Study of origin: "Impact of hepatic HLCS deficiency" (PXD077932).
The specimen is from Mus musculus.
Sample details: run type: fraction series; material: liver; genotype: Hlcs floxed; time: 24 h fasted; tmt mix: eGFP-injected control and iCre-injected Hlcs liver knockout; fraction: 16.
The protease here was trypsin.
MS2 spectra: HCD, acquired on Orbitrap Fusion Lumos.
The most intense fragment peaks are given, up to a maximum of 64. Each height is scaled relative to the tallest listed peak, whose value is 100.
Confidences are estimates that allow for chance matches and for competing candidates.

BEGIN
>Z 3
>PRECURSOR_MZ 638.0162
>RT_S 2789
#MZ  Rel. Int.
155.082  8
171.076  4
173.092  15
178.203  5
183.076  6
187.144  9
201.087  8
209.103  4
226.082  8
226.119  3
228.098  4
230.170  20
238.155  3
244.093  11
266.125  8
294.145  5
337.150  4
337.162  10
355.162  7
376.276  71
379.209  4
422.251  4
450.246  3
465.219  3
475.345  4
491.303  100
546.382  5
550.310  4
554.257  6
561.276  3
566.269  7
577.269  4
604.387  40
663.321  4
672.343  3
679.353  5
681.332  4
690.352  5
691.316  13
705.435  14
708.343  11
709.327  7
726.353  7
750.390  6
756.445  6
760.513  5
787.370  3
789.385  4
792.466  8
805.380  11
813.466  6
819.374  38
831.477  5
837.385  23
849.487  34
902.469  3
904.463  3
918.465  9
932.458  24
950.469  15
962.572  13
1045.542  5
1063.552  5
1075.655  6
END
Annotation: y1 +K(+229.16) 376.28; y2 +D 491.30; y3 +I 604.39; y4 +T 705.44; y5 +S 792.47; y6 +G 849.49; y7 +L 962.57; y8 +I 1075.66; b2 +EA 201.09; b7 709.33; b8 +Q 837.39; b9 +I 950.47; b10 +L 1063.55; y6-H2O 831.48; b2-H2O 183.08; b6-H2O 554.26; b7-H2O 691.32; b8-H2O 819.37; b9-H2O 932.46; b10-H2O 1045.54; a2 173.09; a7 681.33; AH internal 209.10; HQ internal 266.13; QAH internal 337.16; HQI internal 379.21; AHQI internal 450.25; QAHQ internal 465.22; whole tag 230.17
Candidates, best first:
  EAATQAHQILGSTIDK(+229.16) (99%)
PTMs: a TMT 6/10/11-plex tag on K16
Formula: C79[13C]4H139N22[15N]O28
Theoretical neutral mass: 1911.0264 Da
Precursor error: +0.2 ppm
Bonds covered: 10 of 15
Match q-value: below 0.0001
Source protein: Glutamine--tRNA ligase (Qars1, Q8BML9)
Position in protein: 35-50
Protein's organism: Mus musculus